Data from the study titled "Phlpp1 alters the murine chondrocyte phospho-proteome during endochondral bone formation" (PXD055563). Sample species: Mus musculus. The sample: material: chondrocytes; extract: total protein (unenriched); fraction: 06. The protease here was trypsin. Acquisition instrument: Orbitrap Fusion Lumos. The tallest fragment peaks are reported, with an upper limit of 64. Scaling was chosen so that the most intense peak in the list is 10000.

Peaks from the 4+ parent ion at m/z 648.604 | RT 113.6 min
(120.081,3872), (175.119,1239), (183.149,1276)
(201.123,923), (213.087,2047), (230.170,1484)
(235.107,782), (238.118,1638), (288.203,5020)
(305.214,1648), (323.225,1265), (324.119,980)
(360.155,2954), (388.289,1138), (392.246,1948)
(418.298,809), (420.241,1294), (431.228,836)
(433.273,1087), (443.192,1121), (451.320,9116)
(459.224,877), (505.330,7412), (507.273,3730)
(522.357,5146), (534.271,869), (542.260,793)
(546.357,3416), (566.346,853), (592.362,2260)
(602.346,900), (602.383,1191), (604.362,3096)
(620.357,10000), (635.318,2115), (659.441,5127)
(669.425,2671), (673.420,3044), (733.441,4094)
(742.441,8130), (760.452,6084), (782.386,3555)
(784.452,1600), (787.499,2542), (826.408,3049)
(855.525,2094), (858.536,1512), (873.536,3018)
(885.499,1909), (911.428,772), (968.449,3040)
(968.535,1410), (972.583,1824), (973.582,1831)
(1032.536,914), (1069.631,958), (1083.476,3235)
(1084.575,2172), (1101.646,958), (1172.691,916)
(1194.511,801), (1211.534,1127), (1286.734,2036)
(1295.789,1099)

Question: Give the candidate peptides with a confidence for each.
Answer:
1) [+304.2071]-SLPASLVEPDFVM[+15.9949]TDFAK[+304.2071] (99%)

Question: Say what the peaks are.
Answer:
y1+ 451.320
y2+ 522.357
y3+ 669.425
y4+ 784.452
y5+ 885.499
y6+ 1032.536
b1+ 392.246
b2+ 505.330
b3+ 602.383
b4+ 673.420
b5+ 760.452
b6+ 873.536
b8+ 1101.646
y6-CH4SO+ 968.535
b5-H2O+ 742.441
b6-H2O+ 855.525
int PDF 360.155
int PDFV 459.224
Imm-F 120.081
whole tag 305.214
Likely interfering peptide: [+304.2071]-DSLLQDGEFTMDLR/3 at m/z 648.66, with y1+ 175.119, y2+ 288.203, b2+ 507.273, y4+ 534.271, b3+ 620.357, y5+ 635.318, b4+ 733.441, y6+ 782.386, y7+ 911.428, y8+ 968.449, y9+ 1083.476, y10+ 1211.534